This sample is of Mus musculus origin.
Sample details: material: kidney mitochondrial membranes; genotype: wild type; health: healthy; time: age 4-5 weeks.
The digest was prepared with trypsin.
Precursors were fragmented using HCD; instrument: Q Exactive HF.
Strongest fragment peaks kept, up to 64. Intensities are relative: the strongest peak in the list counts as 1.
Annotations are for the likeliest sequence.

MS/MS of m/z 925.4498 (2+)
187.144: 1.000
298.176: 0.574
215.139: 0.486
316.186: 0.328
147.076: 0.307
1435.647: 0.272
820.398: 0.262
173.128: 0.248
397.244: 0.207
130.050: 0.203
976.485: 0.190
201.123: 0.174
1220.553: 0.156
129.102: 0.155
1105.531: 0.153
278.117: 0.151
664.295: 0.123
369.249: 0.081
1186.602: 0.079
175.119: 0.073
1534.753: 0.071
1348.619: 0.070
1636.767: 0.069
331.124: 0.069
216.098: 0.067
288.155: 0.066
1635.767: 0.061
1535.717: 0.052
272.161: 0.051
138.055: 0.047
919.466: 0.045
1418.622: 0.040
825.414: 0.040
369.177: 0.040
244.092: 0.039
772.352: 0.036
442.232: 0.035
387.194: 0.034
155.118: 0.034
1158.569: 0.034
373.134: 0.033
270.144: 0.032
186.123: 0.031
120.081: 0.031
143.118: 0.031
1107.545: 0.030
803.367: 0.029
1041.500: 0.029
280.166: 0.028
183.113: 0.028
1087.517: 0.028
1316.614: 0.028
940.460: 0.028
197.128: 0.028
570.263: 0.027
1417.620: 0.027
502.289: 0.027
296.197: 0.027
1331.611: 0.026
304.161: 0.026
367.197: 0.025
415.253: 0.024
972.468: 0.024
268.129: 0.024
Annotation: y1 +Q at 147.08, y2 +M at 278.12, y6 at 664.30, y7 +R at 820.40, y8 +V at 919.47, y9 +G at 976.49, y10 +E at 1105.53, y11 +D at 1220.55, y12 +Q at 1348.62, y13 +S at 1435.65, y15 +TV at 1635.77, b2 +TI at 215.14, b3 +T at 316.19, b4 +V at 415.25, b5 +S at 502.29, b11 at 1186.60, y1-NH3 at 130.05, y7-NH3 at 803.37, y10-H2O at 1087.52, y13-NH3 at 1418.62, b2-H2O at 197.13, b3-H2O at 298.18, b4-H2O at 397.24, a2 at 187.14, int TV-CO at 173.13, int TV-H2O at 183.11, int TV at 201.12, int SQ at 216.10, int QD at 244.09, int TVS-H2O at 270.14, int TVS at 288.16, int SQD at 331.12, int QDE at 373.13, y15 isotope at 1636.77
Best candidate: TITVSQDEGVRPSTTMQ, 0.99
Modified residues: none | Chemical formula: C75H128N22O30S | Theoretical neutral mass: 1848.8887 Da | Bond coverage: 12 of 16 | Peptide ends: one end was not made by the enzyme | Residues whose order the peaks leave open: T1-I2, P12-T15